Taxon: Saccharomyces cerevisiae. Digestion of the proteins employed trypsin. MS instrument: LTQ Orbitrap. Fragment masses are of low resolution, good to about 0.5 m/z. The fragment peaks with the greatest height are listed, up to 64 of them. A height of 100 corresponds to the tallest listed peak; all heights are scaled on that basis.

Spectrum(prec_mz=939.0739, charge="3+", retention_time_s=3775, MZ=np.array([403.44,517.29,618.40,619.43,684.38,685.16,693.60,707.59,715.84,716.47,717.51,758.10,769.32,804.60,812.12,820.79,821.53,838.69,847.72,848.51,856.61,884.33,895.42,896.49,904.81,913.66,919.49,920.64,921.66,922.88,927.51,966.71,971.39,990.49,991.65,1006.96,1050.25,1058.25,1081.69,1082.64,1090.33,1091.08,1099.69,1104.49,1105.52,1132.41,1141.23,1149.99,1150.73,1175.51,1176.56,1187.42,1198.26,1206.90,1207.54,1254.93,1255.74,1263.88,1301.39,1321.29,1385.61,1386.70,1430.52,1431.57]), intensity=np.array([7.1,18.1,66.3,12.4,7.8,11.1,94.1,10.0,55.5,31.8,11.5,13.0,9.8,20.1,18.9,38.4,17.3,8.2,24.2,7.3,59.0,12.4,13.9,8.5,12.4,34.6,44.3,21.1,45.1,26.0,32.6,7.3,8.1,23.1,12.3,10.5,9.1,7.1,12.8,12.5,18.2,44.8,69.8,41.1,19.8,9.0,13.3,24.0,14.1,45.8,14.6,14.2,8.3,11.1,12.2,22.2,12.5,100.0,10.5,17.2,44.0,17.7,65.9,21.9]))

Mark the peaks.
| m/z | ion |
|---|---|
| 517.29 | y(4) |
| 618.40 | y(5) |
| 804.60 | y(7) |
| 919.49 | y(8) |
| 990.49 | y(9) |
| 1104.49 | y(10) |
| 1175.51 | y(11) |
| 1385.61 | y(13) |
| 693.60 | y(13)²⁺ |
| 758.10 | y(14)²⁺ |
| 966.71 | y(18)²⁺ |
| 769.32 | b(6) |
| 884.33 | b(7) |
| 971.39 | b(8) |
| 1058.25 | b(9) |
| 1187.42 | b(10) |
| 1301.39 | b(11) |
| 1430.52 | b(12) |
| 715.84 | b(12)²⁺ |
| 820.79 | b(14)²⁺ |
| 856.61 | b(15)²⁺ |
| 913.66 | b(16)²⁺ |
| 1050.25 | b(19)²⁺ |
| 1099.69 | b(20)²⁺ |
| 1149.99 | b(21)²⁺ |
| 1206.90 | b(22)²⁺ |
| 1263.88 | b(23)²⁺ |
| 1321.29 | b(24)²⁺ |
| 684.38 | y(13)-H2O²⁺ |
| 619.43 | y(5) 13C |
| 920.64 | y(8) 13C |
| 991.65 | y(9) 13C |
| 1105.52 | y(10) 13C |
| 1176.56 | y(11) 13C |
| 1386.70 | y(13) 13C |
| 1431.57 | b(12) 13C |

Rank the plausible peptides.
HMQDEQDSSENEPIANADSVTNIDR [99%]

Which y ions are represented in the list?
y4, y5, y7, y8, y9, y10, y11, y13, y14 and y18.

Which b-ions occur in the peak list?
b6, b7, b8, b9, b10, b11, b12, b14, b15, b16, b19, b20, b21, b22, b23 and b24.

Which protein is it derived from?
Nucleoporin NUP145 (NUP145, P49687), residues 396 to 420.